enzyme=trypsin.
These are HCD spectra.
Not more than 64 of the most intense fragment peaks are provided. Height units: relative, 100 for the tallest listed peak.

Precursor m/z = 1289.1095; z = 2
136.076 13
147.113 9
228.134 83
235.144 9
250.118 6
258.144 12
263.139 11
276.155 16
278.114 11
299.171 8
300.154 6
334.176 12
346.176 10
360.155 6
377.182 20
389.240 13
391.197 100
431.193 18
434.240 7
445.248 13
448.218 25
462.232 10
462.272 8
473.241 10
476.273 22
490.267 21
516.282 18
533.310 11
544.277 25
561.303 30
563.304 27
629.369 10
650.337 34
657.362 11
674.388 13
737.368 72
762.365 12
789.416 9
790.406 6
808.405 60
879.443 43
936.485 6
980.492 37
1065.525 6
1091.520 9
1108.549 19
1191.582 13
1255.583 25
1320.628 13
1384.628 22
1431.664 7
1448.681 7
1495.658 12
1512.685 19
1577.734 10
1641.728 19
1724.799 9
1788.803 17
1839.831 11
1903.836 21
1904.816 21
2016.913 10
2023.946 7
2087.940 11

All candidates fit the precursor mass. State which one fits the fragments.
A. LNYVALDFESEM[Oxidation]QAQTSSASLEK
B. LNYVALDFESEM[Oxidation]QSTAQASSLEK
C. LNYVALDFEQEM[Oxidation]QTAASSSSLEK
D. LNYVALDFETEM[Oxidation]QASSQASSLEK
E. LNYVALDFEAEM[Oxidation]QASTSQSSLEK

C.

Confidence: 99%
Fragment assignments: 136.076: imm(Y); 147.113: y1; 228.134: b2; 235.144: internal YV-CO; 250.118: internal NY-CO; 258.144: y2-H2O; 263.139: internal YV; 276.155: y2; 278.114: internal NY; 300.154: internal ALD; 334.176: internal YVA; 377.182: internal NYV; 389.240: y3; 391.197: b3; 448.218: internal NYVA; 462.272: a4; 473.241: b4-NH3; 476.273: y4; 490.267: b4; 533.310: a5; 544.277: b5-NH3; 561.303: b5; 563.304: y5; 650.337: y6; 657.362: b6-NH3; 674.388: b6; 737.368: y7; 789.416: b7; 808.405: y8; 879.443: y9; 936.485: b8; 980.492: y10; 1065.525: b9; 1091.520: y11-NH3; 1108.549: y11; 1191.582: y12-CH4SO; 1255.583: y12; 1320.628: y13-CH4SO; 1384.628: y13; 1448.681: y14-CH4SO; 1495.658: y14-NH3; 1512.685: y14; 1577.734: y15-CH4SO; 1641.728: y15; 1724.799: y16-CH4SO; 1788.803: y16; 1839.831: y17-CH4SO; 1903.836: y17; 2016.913: y18; 2023.946: y19-CH4SO; 2087.940: y19